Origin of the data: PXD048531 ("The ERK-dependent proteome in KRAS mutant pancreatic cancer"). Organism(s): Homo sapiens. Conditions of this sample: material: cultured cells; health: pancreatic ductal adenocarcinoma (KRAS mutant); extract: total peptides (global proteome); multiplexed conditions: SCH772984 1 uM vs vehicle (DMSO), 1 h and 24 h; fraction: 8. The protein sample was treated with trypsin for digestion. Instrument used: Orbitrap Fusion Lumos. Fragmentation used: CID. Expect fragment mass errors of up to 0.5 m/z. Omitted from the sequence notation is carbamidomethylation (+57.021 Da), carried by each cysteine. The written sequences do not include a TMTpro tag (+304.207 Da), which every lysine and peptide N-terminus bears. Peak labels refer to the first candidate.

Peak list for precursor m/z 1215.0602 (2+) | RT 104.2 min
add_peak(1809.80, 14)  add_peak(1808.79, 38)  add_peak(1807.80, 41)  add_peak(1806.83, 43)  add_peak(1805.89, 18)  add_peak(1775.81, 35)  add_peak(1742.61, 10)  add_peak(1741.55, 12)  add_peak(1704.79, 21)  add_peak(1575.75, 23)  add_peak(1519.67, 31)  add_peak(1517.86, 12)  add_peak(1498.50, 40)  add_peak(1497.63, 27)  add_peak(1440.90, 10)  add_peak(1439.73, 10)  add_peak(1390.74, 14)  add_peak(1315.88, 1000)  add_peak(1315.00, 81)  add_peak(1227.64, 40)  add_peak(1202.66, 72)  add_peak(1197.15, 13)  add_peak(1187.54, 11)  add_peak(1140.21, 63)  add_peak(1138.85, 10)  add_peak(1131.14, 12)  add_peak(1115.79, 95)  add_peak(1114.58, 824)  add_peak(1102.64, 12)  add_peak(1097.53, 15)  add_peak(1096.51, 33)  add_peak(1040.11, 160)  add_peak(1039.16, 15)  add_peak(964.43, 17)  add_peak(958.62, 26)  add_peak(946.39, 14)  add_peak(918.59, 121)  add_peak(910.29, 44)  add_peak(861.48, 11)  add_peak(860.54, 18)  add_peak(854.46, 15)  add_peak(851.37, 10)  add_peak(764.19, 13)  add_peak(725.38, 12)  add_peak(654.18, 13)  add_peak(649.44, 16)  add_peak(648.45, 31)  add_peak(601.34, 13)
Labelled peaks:
y7 725.38
y10 1114.58
y11 1227.64
y13 1519.67
b6 910.29
b8 1202.66
b9 1315.88
b11 1575.75
b12 1704.79
b13 1775.81
y10-18 1096.51
Interpretation: DGSCSVEYIPYEAGTYSLN, probable, 90%
Modified residues: only the fixed ones
Chemical formula: C100[13C]7H158N22[15N]2O38S
Theoretical neutral mass: 2428.1065 Da
Protein match: Filamin-A (FLNA, P21333)
Residues: 1407-1425
Order not fixed by the main ion series: D1-V6, E7-Y8, P10-Y11, G14-N19